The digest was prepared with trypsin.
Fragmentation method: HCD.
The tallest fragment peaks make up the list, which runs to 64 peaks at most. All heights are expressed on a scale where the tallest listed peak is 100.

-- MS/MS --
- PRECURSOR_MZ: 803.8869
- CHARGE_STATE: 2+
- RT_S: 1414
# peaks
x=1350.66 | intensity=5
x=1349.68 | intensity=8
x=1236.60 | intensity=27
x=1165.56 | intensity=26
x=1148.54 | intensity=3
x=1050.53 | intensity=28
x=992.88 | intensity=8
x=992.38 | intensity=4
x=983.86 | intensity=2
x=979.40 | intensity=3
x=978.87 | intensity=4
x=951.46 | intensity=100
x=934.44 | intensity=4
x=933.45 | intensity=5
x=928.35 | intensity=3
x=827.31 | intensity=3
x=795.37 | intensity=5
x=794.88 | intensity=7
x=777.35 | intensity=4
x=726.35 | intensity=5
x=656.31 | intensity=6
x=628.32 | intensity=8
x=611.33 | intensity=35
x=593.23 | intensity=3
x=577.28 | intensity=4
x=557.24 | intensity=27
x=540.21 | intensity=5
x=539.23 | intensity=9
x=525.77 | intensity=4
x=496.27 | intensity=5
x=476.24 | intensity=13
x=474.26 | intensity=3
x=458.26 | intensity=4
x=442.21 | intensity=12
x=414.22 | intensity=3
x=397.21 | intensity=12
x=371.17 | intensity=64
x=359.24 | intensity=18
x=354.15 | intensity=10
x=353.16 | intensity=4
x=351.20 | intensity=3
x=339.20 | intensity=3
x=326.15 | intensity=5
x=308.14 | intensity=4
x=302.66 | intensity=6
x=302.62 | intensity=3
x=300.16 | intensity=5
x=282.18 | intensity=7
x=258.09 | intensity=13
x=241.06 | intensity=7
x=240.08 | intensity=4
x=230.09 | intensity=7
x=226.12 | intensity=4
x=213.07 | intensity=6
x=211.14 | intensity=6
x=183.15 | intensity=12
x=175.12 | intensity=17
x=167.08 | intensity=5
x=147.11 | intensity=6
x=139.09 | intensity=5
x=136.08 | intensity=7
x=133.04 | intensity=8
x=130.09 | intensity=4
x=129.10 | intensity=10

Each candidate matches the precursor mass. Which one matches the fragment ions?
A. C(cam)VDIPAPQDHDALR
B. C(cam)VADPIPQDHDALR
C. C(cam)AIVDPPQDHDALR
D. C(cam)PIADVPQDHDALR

D (C(cam)PIADVPQDHDALR).

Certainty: very strong
Assigned peaks: 175.12 = y1 | 359.24 = y3 | 474.26 = y4 | 611.33 = y5 | 726.35 = y6 | 951.46 = y8 | 476.24 = y8 2+ | 1050.53 = y9 | 525.77 = y9 2+ | 1165.56 = y10 | 1236.60 = y11 | 1349.68 = y12 | 258.09 = b2 | 371.17 = b3 | 442.21 = b4 | 557.24 = b5 | 656.31 = b6 | 933.45 = y8-H2O | 934.44 = y8-NH3 | 1148.54 = y10-NH3 | 240.08 = b2-H2O | 353.16 = b3-H2O | 539.23 = b5-H2O | 133.04 = a1 | 230.09 = a2 | 414.22 = a4 | 794.88 = parent-H2O 2+ | 795.37 = parent-NH3 2+ | 183.15 = internal PI-CO | 211.14 = internal PI | 226.12 = internal PQ | 282.18 = internal PIA | 300.16 = internal IAD | 397.21 = internal PIAD | 593.23 = internal PQDHD